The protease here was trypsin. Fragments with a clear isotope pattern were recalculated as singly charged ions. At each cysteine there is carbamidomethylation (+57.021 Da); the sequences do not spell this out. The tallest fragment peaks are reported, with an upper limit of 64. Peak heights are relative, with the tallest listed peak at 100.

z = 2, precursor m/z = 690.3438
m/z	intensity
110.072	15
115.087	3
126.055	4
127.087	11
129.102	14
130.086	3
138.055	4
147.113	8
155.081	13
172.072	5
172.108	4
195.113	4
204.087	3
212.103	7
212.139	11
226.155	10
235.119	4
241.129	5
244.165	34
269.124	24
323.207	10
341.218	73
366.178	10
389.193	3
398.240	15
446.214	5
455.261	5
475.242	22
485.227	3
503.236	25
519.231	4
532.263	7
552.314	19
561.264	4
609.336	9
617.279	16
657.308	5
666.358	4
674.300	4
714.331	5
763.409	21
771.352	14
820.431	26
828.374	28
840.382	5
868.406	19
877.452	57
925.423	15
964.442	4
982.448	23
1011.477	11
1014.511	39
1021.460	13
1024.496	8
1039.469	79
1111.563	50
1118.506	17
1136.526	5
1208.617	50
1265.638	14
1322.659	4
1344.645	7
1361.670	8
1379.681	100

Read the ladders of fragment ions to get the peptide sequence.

The precursor is at m/z 690.3438, its charge is 2+, and its neutral mass is 1378.673 Da.

The y series is read from the C-terminus and starts from water plus a proton (19.018):
y1 147.113: +128.095 = K
y2 244.165: +97.052 = P
y3 341.218: +97.053 = P
y4 398.240: +57.022 = G
y5 455.261: +57.021 = G
y6 552.314: +97.053 = P
y7 609.336: +57.022 = G
y8 666.358: +57.022 = G
y9 763.409: +97.051 = P
y10 820.431: +57.022 = G
y11 877.452: +57.021 = G
y12 1014.511: +137.059 = H
y13 1111.563: +97.052 = P
y14 1208.617: +97.054 = P
y15 1265.638: +57.021 = G
y16 1322.659: +57.021 = G
MH+ minus the last y ion: 57.02 = G

b series from the N-terminal end, starting value H+ (1.007):
b 172.072: +171.065 = possibly G + N
b 269.124: +97.052 = P
b 366.178: +97.054 = P
b 503.236: +137.058 = H
b 617.279: +114.043 = a mass that would fit N, or G + G
b 714.331: +97.052 = P
b 771.352: +57.021 = G
b 828.374: +57.022 = G
b 925.423: +97.049 = P
b 982.448: +57.025 = G
b 1039.469: +57.021 = G
b 1136.526: +97.057 = P
Gap between the last b ion and the whole peptide (MH+, less water): 225.14 = possibly K + P

Match = GGGPPHGGPGGPGGPPK, mass (calc.) = 1378.674 Da.

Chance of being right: 99%
Annotated peaks: 1379.68: prec+ | 1039.47: b14+ | 341.22: y3+ | 877.45: y11+ | 1208.62: y14+ | 1111.56: y13+ | 1014.51: y12+ | 244.17: y2+ | 828.37: b11+ | 820.43: y10+ | 503.24: b6+ | 269.12: b4+ | 982.45: b13+ | 475.24: a6+ | 763.41: y9+ | 552.31: y6+ | 1118.51: b15-H2O+ | 617.28: b8+ | 110.07: imm H | 398.24: y4+ | 925.42: b12+ | 771.35: b10+ | 1265.64: y15+ | 129.10: y1-H2O+ | 1021.46: b14-H2O+ | 155.08: internal GP | 127.09: internal GP-CO | 1011.48: a14+ | 323.21: y3-H2O+ | 226.16: y2-H2O+ | 366.18: b5+ | 609.34: y7+ | 147.11: y1+ | 212.10: internal GGP | 714.33: b9+ | 1136.53: b15+ | 446.21: internal PPHGG | 172.07: b3+ | 455.26: y5+ | 241.13: a4+ | 195.11: internal PP | 1322.66: y16+ | 235.12: internal PH | 666.36: y8+ | 964.44: b13-H2O+ | 130.09: y1-NH3+ | 485.23: b6-H2O+ | 389.19: internal GPPH